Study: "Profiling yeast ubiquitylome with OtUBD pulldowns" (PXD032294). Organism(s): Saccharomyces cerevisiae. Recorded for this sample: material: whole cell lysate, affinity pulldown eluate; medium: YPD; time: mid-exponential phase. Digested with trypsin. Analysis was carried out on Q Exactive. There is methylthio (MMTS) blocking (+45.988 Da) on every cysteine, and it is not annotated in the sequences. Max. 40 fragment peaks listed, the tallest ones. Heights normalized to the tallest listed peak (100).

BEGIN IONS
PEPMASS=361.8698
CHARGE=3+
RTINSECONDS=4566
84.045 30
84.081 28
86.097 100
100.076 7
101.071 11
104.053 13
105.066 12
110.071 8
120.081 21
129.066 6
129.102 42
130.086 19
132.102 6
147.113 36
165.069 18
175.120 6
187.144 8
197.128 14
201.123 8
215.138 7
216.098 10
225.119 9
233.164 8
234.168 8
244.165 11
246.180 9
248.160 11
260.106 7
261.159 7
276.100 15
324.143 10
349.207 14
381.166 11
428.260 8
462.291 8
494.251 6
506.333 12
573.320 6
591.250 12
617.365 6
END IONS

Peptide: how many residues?
9 residues long.

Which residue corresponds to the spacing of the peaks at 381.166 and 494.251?
A difference of 113.085 is observed; it matches leucine or isoleucine (L/I), residue mass 113.084.

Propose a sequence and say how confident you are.
WHGLQLTTK
ID confidence: 99%

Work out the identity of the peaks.
- 86.10: L/I immonium
- 129.10: y1-H2O
- 147.11: y1
- 84.05: Q-NH3 immonium
- 84.08: K-NH3 immonium
- 130.09: y1-NH3
- 349.21: y3
- 381.17: b3
- 248.16: y2
- 101.07: Q immonium
- 324.14: b2
- 110.07: H immonium
- 462.29: y4
- 494.25: b4
- 573.32: y5-NH3

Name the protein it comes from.
BolA-like protein 3 (BOL3, P39724), residues 100 to 108.

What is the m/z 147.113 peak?
The peak at m/z 147.113 comes from y1, that is, the last residue (K), charge 1+.